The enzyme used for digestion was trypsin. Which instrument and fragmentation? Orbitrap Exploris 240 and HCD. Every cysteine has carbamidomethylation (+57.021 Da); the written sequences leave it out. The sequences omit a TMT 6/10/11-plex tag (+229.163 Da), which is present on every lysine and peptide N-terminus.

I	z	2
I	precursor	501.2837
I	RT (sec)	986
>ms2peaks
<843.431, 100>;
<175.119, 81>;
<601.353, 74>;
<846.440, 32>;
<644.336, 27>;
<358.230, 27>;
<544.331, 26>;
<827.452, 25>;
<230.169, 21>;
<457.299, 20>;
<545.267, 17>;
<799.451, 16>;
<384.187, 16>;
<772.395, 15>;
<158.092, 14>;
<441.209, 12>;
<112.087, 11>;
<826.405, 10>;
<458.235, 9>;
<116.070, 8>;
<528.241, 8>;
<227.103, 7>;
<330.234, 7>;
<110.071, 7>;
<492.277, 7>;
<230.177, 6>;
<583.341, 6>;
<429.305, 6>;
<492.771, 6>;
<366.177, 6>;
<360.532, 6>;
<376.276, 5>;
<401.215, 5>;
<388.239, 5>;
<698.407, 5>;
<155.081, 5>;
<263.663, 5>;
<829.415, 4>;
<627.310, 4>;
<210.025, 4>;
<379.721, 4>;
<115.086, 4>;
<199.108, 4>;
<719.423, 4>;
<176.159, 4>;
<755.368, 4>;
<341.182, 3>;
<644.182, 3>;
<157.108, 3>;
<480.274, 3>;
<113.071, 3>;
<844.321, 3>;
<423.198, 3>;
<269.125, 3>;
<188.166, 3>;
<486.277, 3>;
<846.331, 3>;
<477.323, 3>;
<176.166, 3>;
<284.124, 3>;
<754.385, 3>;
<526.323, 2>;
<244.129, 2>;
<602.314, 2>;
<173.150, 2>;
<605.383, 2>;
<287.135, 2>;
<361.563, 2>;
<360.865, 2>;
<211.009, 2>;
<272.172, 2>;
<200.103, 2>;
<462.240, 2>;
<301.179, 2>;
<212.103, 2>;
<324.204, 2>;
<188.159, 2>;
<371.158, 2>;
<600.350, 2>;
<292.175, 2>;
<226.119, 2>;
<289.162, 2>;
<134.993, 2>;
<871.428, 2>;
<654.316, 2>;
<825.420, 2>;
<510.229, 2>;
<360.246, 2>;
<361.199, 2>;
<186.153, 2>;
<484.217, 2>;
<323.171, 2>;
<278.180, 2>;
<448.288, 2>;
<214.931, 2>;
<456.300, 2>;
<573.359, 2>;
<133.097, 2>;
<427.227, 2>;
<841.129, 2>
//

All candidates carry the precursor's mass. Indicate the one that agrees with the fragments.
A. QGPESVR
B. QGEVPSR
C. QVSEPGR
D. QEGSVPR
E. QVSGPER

QVSGPER, choice E. Matched b and y ions stand at 4 for A, 4 for B, 8 for C, 5 for D and 11 for E.

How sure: very strong, 99%
Fragment annotation: imm R-NH3 at 112.09 | int GP at 155.08 | y1-H2O at 157.11 | y1-NH3 at 158.09 | y1 at 175.12 | int PE-CO at 199.11 | int VSG-H2O at 226.12 | int PE at 227.10 | whole tag at 230.17 | int VSG at 244.13 | int GPE at 284.12 | y2-NH3 at 287.14 | a1 at 330.23 | int VSGP at 341.18 | b1 at 358.23 | int SGPE at 371.16 | y3-NH3 at 384.19 | y3 at 401.22 | a2 at 429.31 | y4-NH3 at 441.21 | b2 at 457.30 | y4 at 458.24 | p-H2O^2+ at 492.28 | p-NH3^2+ at 492.77 | b3-H2O at 526.32 | y5-NH3 at 528.24 | b3 at 544.33 | y5 at 545.27 | a4 at 573.36 | b4-H2O at 583.34 | b4 at 601.35 | y6-NH3 at 627.31 | y6 at 644.34 | b5 at 698.41 | a6 at 799.45 | b6 at 827.45